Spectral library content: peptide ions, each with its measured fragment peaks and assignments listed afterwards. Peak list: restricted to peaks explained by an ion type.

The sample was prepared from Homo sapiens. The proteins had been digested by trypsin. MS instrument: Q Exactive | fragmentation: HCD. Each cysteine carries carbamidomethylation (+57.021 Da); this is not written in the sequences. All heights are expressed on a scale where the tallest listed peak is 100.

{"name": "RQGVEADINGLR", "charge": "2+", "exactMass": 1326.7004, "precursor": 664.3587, "masses": [102.056, 112.087, 157.109, 158.092, 175.120, 328.199, 442.241, 520.760, 570.300, 572.353, 655.356, 655.847, 687.382, 739.338, 756.365, 758.416, 869.450, 887.463, 983.491, 1040.516, 1043.551, 1125.603, 1153.598, 1154.586, 1171.605], "heights": [5, 6, 13, 8, 35, 6, 7, 5, 8, 53, 8, 100, 4, 9, 59, 8, 8, 5, 8, 13, 13, 8, 11, 13, 13], "ann": ["Imm-E", "Imm-R-17", "y1-18", "y1-17", "y1", "y3-17", "y4-17", "b10^2", "b5", "y5", "prec-18^2", "prec-17^2", "y6", "b7-17", "b7", "y7", "b8", "y8", "b9", "b10", "y10", "a11", "b11", "y11-17", "y11"]}
Match confidence: 0.99

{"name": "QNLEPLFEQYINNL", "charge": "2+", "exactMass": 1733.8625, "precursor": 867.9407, "masses": [101.071, 102.055, 120.081, 136.076, 183.149, 211.144, 225.098, 226.082, 228.134, 229.093, 229.118, 240.098, 243.109, 243.133, 246.145, 249.160, 258.108, 277.118, 277.154, 292.128, 338.182, 339.166, 342.177, 343.161, 356.192, 358.212, 360.188, 403.161, 405.177, 421.172, 467.225, 468.205, 485.236, 487.255, 568.240, 615.315, 695.373, 778.378, 842.442, 971.483, 1081.534, 1099.542, 1245.588], "heights": [35, 16, 35, 100, 21, 26, 28, 20, 35, 55, 29, 18, 58, 20, 39, 23, 23, 25, 17, 13, 22, 56, 15, 66, 49, 24, 29, 19, 29, 15, 59, 25, 56, 41, 12, 63, 25, 46, 28, 13, 13, 25, 14], "ann": ["a1", "Imm-E", "Imm-F", "Imm-Y", "int. PL-28", "int. PL", "b2-18", "b2-17", "y2-18", "int. NN", "y2-17", "int. EQ-18", "b2", "int. LE", "y2", "int. YI-28", "int. EQ", "int. FE", "int. YI", "int. QY", "b3-18", "b3-17", "y3-18", "y3-17", "b3", "int. PLF", "y3", "int. EQY-18", "int. FEQ", "int. EQY", "b4-18", "b4-17", "b4", "int. EPLF", "int. FEQY", "int. PLFEQ", "b6", "int. PLFEQY", "b7", "b8", "b9-18", "b9", "b10-17"]}
Match confidence: 0.99

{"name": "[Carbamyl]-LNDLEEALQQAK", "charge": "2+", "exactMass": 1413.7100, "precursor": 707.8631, "masses": [101.072, 102.056, 129.103, 130.086, 147.113, 157.097, 201.123, 202.082, 215.139, 218.150, 229.119, 230.077, 242.150, 243.134, 254.114, 257.125, 259.092, 271.141, 328.198, 329.182, 330.130, 343.162, 346.209, 369.140, 370.210, 386.167, 456.257, 457.241, 471.257, 472.204, 474.268, 499.252, 587.352, 628.294, 658.389, 757.336, 769.425, 787.432, 898.467, 899.454, 916.475, 1029.559, 1144.586, 1241.608, 1258.632], "heights": [9, 6, 100, 12, 21, 61, 12, 9, 6, 17, 5, 29, 6, 11, 5, 7, 6, 15, 14, 21, 9, 59, 27, 12, 6, 93, 17, 19, 5, 8, 32, 25, 28, 14, 40, 7, 11, 57, 16, 10, 85, 30, 23, 7, 16], "ann": ["Imm-Q", "Imm-E", "a1", "y1-17", "y1", "b1", "y2-17", "int. ND-28", "int. LE-28", "y2", "int. DL", "int. ND", "int. LQ", "int. LE", "b2-17", "int. QQ", "int. EE", "b2", "y3-18", "y3-17", "int. EEA", "int. NDL", "y3", "b3-17", "int. LQQ", "b3", "y4-18", "y4-17", "a4", "int. NDLE", "y4", "b4", "y5", "b5", "y6", "b6", "y7-18", "y7", "y8-18", "y8-17", "y8", "y9", "y10", "y11-17", "y11"]}
Match confidence: 0.90